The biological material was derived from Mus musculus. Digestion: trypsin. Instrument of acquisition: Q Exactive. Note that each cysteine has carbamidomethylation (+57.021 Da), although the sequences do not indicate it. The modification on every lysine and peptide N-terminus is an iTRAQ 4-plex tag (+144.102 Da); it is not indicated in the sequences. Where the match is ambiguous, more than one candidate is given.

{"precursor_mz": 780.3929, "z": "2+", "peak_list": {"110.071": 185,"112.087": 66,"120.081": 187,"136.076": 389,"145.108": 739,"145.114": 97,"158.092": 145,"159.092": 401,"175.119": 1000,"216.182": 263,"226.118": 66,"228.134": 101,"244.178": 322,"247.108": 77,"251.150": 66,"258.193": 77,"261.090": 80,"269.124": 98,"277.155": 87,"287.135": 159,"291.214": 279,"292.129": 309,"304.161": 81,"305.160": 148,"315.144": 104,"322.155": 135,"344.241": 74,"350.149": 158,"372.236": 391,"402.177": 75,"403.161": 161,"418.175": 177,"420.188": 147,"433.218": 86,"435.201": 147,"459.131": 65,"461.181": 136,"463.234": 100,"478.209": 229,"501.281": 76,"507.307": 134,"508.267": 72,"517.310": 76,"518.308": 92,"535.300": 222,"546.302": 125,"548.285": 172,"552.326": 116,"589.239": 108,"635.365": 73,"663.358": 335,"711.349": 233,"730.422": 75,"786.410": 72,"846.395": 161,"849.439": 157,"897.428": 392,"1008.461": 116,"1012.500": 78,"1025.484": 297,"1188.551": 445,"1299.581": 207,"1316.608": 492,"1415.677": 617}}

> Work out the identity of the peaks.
{"y1": 175.119, "intact tag": 145.108, "y9": 1316.608, "y8": 1188.551, "immonium W": 159.092, "y6": 897.428, "b2": 372.236, "immonium Y": 136.076, "b4": 663.358, "b1": 244.178, "int QY": 292.129, "y7": 1025.484, "a1": 216.182, "y5": 711.349, "int YQW": 478.209, "b3": 535.300, "y9-NH3": 1299.581, "y3-NH3": 418.175, "y4": 548.285, "y2-NH3": 287.135, "int WY": 350.149, "b5": 849.439, "y3": 435.201, "int QYQ": 420.188, "y1-NH3": 158.092, "int WY-CO": 322.155, "a3": 507.307, "y7-NH3": 1008.461, "int QW": 315.144, "int WYL": 463.234, "int YL": 277.155, "y2": 304.161, "int ME": 261.090, "b6": 1012.500, "a2": 344.241, "a4": 635.365, "immonium R-NH3": 112.087}

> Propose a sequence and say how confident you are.
VQYQWYLMER [very strong]

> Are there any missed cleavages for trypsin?
There are none.

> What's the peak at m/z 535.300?
The peak at m/z 535.300 is assigned to b3, which represents the first 3 residues (VQY), charge 1+.